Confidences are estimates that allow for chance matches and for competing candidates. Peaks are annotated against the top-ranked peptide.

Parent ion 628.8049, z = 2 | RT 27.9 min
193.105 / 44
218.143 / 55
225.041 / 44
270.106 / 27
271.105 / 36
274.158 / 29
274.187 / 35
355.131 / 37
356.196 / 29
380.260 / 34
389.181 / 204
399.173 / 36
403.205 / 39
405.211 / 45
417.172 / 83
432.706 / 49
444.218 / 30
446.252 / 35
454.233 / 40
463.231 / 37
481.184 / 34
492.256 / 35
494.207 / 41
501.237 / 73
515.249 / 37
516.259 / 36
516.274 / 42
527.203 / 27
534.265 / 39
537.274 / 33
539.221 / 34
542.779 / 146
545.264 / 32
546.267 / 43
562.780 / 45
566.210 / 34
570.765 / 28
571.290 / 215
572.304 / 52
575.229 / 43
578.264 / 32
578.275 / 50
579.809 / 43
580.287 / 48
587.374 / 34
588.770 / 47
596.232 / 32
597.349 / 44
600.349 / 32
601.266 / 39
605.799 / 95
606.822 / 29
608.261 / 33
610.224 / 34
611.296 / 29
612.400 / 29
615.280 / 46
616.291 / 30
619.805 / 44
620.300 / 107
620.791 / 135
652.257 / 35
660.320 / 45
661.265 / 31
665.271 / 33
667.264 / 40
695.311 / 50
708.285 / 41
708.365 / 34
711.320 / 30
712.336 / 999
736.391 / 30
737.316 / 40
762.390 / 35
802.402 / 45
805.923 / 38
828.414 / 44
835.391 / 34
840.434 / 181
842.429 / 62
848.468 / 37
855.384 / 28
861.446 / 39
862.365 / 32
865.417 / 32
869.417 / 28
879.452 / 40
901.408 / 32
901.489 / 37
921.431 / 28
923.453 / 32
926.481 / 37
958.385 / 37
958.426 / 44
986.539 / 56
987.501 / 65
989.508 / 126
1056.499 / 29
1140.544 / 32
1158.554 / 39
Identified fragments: 270.106 -> b3; 389.181 -> a4; 399.173 -> b4-H2O; 417.172 -> b4; 501.237 -> y3; 534.265 -> y8-NH3 2+; 542.779 -> y8 2+; 545.264 -> b5; 562.780 -> y9-NH3 2+; 571.290 -> y9 2+; 615.280 -> y4; 619.805 -> p-H2O 2+; 620.300 -> p-NH3 2+; 695.311 -> y5-NH3; 712.336 -> y5; 840.434 -> y6; 901.408 -> b8-H2O; 987.501 -> y7
Shortlist:
1. N(deam)GPFKPNYYR [99%]
Calculated mass: 1255.5986 Da | Mass error: -2.6 ppm | Share of listed intensity explained: 42% | Cleavages seen: 7 of 9 | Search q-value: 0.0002 | Order not fixed by the main ion series: Y8-R10

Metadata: Taxon: Homo sapiens. Sample details: material: esophagogastric junction tissue. The digest was prepared with trypsin. The data come from autoflex.